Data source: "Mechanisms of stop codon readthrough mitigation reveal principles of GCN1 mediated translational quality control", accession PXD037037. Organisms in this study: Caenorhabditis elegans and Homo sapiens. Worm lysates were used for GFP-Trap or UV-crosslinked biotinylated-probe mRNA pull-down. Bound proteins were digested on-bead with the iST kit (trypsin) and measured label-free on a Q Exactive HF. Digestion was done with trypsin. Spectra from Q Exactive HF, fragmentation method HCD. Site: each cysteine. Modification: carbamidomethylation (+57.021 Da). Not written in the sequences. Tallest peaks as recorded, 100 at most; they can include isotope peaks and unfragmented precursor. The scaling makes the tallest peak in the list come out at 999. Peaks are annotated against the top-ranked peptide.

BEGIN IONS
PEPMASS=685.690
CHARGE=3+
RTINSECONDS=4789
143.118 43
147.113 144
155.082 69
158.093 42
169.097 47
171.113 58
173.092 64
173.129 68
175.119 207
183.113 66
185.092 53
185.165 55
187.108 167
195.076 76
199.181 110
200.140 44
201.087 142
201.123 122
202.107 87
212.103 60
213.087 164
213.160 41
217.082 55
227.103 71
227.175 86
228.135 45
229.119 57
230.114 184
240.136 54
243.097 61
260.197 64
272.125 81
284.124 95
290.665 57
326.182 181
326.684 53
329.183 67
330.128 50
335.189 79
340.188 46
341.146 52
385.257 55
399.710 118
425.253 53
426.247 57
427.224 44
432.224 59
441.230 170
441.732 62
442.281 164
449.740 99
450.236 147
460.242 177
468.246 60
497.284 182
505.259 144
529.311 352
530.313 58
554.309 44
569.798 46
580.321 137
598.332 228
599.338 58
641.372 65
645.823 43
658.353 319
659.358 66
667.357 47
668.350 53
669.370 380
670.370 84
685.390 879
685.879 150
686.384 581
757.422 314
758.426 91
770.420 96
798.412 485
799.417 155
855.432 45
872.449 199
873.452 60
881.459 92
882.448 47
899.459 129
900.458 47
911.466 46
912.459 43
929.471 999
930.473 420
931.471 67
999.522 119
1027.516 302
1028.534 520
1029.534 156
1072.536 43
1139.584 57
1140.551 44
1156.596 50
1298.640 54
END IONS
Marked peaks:
155.082,int. GP
158.093,y1-17
169.097,int. PA
173.092,int. AT
175.119,y1
200.140,int. QV-28
201.087,int. AE
201.123,int. VE-28
212.103,int. TQ-18
217.082,int. ES
228.135,int. QV
229.119,int. VE
230.114,int. TQ
240.136,int. PAA
272.125,int. VGD
290.665,b6-18^2+
326.182,b7-18^2+
326.684,b7-18^2+ isotope
329.183,int. TQV
335.189,b7^2+
385.257,y3
399.710,b8^2+
425.253,y4-17
426.247,b4
441.230,b9-18^2+
441.732,b9-18^2+ isotope
442.281,y4
450.236,b9^2+
497.284,b5
505.259,b10-18^2+
529.311,y5
530.313,y5 isotope
569.798,y11-18^2+
580.321,b6-18
598.332,b6
599.338,b6 isotope
641.372,a7
658.353,y6
659.358,y6 isotope
669.370,b7
670.370,b7 isotope
757.422,y7
758.426,y7 isotope
770.420,a8
798.412,b8
799.417,b8 isotope
872.449,y8
873.452,y8 isotope
899.459,b9
900.458,b9 isotope
911.466,y9-18
929.471,y9
930.473,y9 isotope
931.471,y9 2nd isotope
999.522,a10
1027.516,b10
1028.534,y10
1029.534,y10 isotope
1156.596,y11
1298.640,b13
Ranking:
1. RTPAATAETQVGDVESGPLR	99%
Modified residues: none
Elemental formula: C85H143N27O32
Explained intensity: 68%
Cleavages seen: 15 of 19
Protein match: TLC domain-containing protein fld-1 (fld-1, G5EF48)
Protein positions: 304-323
Organism: Caenorhabditis elegans